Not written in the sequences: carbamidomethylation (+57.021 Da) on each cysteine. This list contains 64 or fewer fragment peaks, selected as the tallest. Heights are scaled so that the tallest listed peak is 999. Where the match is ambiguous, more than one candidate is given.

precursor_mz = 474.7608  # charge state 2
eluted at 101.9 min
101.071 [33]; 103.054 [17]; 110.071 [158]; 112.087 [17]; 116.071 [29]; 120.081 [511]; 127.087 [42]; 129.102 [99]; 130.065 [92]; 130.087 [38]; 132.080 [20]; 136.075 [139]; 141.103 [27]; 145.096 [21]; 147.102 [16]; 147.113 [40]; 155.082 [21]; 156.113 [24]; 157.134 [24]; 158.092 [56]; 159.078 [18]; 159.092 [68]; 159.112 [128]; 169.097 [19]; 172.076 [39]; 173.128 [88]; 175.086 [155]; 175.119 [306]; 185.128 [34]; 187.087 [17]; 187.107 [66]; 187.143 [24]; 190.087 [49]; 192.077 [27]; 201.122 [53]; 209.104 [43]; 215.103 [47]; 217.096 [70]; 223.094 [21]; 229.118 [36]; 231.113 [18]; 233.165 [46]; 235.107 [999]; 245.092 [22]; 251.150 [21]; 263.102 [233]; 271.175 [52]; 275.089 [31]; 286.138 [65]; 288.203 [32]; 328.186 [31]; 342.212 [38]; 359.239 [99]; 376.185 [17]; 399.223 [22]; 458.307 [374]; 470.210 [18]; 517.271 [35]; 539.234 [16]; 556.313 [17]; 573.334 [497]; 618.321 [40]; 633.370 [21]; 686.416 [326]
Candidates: {"DFIDVAIR": "99%"}
Monoisotopic mass: 947.5076 Da
Intensity explained: 68%
Precursor neutral mass: 947.507 Da
Identified fragments:
| m/z | ion |
|---|---|
| 112.087 | R-17 immonium |
| 120.081 | F immonium |
| 157.134 | int. AI-28 |
| 158.092 | y1-17 |
| 175.119 | y1 |
| 185.128 | int. AI |
| 187.107 | int. DV-28 |
| 201.122 | int. ID-28 |
| 215.103 | int. DV |
| 229.118 | int. ID |
| 235.107 | a2 |
| 245.092 | b2-18 |
| 263.102 | b2 |
| 271.175 | y2-17 |
| 286.138 | int. DVA |
| 288.203 | y2 |
| 328.186 | int. IDV |
| 342.212 | y3-17 |
| 359.239 | y3 |
| 376.185 | b3 |
| 399.223 | int. IDVA |
| 458.307 | y4 |
| 573.334 | y5 |
| 686.416 | y6 |

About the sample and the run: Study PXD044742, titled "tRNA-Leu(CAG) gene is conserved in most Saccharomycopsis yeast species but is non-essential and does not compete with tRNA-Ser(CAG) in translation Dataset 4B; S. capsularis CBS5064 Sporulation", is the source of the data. Derived from Saccharomycopsis capsularis. The study asks whether the conserved tRNA-Leu(CAG) gene of Saccharomycopsis yeasts causes CUG codons to be read as leucine as well as serine, particularly in meiosis and sporulation genes. This dataset holds shotgun proteomics of sporulating Saccharomycopsis capsularis strain CBS 5064 cultures, searched for CUG-site amino acid identity. Recorded for this sample: strain: CBS 5064; material: cells; treatment: sporulation conditions; medium: YM agar; time: 24 days at 25 °C. For digestion, trypsin was used. MS2 spectra: HCD, acquired on Q Exactive.